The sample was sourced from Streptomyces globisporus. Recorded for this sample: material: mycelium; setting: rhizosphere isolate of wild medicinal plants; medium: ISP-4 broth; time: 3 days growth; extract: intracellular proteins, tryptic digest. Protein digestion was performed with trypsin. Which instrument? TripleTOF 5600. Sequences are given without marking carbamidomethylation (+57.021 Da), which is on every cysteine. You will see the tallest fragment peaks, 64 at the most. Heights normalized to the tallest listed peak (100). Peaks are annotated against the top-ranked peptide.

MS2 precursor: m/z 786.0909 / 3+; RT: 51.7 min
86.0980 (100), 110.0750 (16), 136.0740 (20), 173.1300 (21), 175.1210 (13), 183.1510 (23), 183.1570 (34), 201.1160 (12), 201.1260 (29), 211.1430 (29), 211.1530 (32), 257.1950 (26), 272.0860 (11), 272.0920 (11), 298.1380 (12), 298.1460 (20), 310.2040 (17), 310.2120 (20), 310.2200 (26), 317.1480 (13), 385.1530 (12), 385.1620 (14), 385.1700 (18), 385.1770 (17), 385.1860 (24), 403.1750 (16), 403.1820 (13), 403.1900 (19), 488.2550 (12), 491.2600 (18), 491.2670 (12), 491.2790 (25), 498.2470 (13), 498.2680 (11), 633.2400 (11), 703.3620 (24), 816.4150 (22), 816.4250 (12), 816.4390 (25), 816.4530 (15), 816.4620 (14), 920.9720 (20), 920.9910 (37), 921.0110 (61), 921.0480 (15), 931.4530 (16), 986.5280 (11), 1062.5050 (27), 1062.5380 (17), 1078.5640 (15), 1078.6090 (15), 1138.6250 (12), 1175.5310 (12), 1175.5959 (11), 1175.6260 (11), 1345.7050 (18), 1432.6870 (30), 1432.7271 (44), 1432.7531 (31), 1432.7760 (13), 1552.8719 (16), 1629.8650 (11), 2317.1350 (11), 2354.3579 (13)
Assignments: 86.0980 imm L/I; 173.1300 a2; 201.1260 b2; 298.1380 b3-H2O; 310.2120 int. PIV; 385.1700 b4-H2O; 403.1820 b4; 491.2790 y4; 498.2470 b5-H2O; 703.3620 y6; 816.4390 y7; 921.0110 y17^2; 931.4530 y8; 1062.5050 y9; 1078.5640 y20^2; 1175.5959 y10; 1345.7050 y12; 1432.7271 y13
Candidate: LSDSIPIVVSGLLMDLPDGMRK (99%)
Modifications: none
Mass error: -1.4 ppm
Observed mass: 2355.251 Da